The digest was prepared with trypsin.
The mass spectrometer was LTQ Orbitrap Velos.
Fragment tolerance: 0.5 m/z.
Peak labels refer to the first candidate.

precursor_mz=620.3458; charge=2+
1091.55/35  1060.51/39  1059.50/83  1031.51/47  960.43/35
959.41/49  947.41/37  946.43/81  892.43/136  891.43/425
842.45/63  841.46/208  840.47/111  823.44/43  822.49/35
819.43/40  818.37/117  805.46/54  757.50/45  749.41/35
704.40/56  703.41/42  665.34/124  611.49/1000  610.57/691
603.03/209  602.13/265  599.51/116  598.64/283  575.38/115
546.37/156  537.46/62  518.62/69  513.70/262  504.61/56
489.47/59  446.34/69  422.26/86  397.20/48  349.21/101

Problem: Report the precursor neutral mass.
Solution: 1238.677 Da, the result of (m/z minus 1.00728) times 2.

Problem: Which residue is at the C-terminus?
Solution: R (arginine).

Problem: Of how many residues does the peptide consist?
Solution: Length: 10 residues.

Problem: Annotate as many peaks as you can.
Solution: 422.26 (y3 +QLR[Label:13C(6)]) | 665.34 (y5 +NE) | 891.43 (y7 +PE) | 349.21 (b3 +VSR[Label:13C(6)]) | 575.38 (b5 +PE) | 818.37 (b7 +NE) | 946.43 (b8 +Q) | 1059.50 (b9 +L) | 1031.51 (a9) | 611.49 (precursor-H2O++) | 819.43 (b7 isotope) | 892.43 (y7 isotope) | 947.41 (b8 isotope) | 1060.51 (b9 isotope)

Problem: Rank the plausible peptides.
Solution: VSR[Label:13C(6)]PENEQLR[Label:13C(6)] (confidence 99%)

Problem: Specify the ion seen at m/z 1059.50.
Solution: At m/z 1059.50 the ion is b9, which denotes the first 9 residues (VSRPENEQL), charge 1+.

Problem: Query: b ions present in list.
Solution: b3, b5, b7, b8 and b9.

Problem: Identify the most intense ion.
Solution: m/z 611.49 = precursor-H2O++; the whole peptide after loss of water.

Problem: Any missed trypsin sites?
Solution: No.